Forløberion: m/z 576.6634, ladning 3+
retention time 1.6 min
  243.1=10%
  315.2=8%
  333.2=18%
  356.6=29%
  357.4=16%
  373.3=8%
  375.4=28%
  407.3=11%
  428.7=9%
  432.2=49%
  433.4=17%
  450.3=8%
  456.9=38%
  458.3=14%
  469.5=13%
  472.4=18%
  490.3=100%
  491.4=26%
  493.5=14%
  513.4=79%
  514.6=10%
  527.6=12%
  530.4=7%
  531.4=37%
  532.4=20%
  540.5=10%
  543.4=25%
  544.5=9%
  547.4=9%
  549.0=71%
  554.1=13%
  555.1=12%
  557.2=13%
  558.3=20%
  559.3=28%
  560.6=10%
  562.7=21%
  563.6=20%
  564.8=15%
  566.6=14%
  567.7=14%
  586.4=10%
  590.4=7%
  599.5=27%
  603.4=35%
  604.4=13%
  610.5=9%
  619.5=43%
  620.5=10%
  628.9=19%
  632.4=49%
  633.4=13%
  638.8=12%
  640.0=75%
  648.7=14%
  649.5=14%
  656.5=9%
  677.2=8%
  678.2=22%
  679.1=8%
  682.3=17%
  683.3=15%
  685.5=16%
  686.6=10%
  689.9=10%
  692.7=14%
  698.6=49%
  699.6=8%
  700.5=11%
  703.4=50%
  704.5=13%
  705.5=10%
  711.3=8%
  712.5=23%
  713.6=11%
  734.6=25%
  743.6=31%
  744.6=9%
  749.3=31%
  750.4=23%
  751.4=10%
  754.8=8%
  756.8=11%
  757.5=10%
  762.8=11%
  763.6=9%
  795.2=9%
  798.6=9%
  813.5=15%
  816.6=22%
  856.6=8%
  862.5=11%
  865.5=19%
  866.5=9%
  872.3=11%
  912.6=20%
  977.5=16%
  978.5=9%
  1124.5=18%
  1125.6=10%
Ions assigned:
b10++ 513.4
b13-H2O++ 640.0
b11++ 549.0
y7+ 703.4
y4+ 432.2
b14++ 698.6
y6+ 632.4
b9++ 456.9
y5+ 531.4
y15++ 743.6
b12++ 599.5
y8+ 816.6
b9+ 912.6
y3+ 333.2
y4+ M+1 433.4
y7-H2O+ 685.5
b8+ 813.5
y9++ 458.3
y7+ M+1 704.5
y6+ M+1 633.4
b7+ 700.5
b8++ 407.3
b2+ 243.1
y3-H2O+ 315.2
b12-H2O++ 590.4
Ranked matches:
- NQLGSTVIVLATVVEGK, probability 99%
Precursor error: -8.4 ppm | Bonds covered: 9 of 16 | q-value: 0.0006 | Measured neutral mass: 1726.968 Da

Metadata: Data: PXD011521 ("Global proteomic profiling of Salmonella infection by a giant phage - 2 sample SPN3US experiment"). Proteins were proteolysed with trypsin. These spectra were measured on LTQ Orbitrap Velos. Fragment m/z values are accurate only to about 0.5.